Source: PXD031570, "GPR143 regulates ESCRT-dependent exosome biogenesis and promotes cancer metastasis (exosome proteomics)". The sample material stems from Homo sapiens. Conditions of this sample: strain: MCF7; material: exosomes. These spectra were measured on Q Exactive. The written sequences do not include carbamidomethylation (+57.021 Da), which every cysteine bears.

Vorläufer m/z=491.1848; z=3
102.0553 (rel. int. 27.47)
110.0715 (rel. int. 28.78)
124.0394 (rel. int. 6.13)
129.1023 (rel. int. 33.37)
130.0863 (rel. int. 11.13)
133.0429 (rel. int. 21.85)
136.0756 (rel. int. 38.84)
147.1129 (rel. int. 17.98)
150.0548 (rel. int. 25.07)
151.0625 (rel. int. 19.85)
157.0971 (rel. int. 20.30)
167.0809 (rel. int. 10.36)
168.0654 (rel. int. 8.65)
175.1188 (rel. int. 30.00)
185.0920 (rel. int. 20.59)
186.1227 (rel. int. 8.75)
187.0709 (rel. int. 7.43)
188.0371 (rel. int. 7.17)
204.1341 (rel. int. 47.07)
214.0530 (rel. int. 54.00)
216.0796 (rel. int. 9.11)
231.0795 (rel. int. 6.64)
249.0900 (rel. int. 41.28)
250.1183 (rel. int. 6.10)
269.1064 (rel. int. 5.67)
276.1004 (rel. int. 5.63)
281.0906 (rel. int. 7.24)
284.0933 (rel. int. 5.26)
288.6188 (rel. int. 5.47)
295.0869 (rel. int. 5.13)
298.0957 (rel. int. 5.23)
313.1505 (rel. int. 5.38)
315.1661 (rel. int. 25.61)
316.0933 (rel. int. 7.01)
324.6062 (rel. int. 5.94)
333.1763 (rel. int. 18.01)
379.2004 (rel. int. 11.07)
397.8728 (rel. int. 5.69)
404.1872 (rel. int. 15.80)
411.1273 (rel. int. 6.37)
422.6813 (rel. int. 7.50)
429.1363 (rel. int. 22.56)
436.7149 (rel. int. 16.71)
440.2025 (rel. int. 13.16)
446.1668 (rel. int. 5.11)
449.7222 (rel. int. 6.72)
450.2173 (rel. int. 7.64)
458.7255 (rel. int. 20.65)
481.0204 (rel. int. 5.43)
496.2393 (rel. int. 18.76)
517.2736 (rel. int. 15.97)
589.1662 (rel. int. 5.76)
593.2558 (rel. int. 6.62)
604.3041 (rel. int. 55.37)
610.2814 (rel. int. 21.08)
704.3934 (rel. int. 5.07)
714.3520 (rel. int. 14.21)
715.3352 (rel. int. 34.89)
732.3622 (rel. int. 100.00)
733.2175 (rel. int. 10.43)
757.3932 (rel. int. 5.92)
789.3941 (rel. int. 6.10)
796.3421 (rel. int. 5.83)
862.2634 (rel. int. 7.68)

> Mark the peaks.
* 147.1129 = y1 +K
* 204.1341 = y2 +G
* 333.1763 = y3 +E
* 496.2393 = y4 +Y
* 610.2814 = y5 +N
* 796.3421 = y7 +GE
* 429.1363 = b3 +CMH
* 589.1662 = b4 +C
* 295.0869 = b4²⁺
* 733.2175 = b6 +SG
* 862.2634 = b7 +E
* 129.1023 = y1-H2O
* 130.0863 = y1-NH3
* 186.1227 = y2-H2O
* 315.1661 = y3-H2O
* 593.2558 = y5-NH3
* 411.1273 = b3-H2O
* 133.0429 = a1
* 102.0553 = imm(E)
* 110.0715 = imm(H)
* 136.0756 = imm(Y)

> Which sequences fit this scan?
{"CMHCSGENYEGK": "99%"}

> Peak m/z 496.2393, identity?
The peak at m/z 496.2393 comes from y4, that is, the last 4 residues (YEGK), charge 1+.

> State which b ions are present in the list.
b3, b4, b6 and b7.

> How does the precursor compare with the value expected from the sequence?
The theoretical m/z is 491.1848, which gives an error of 0.0 ppm.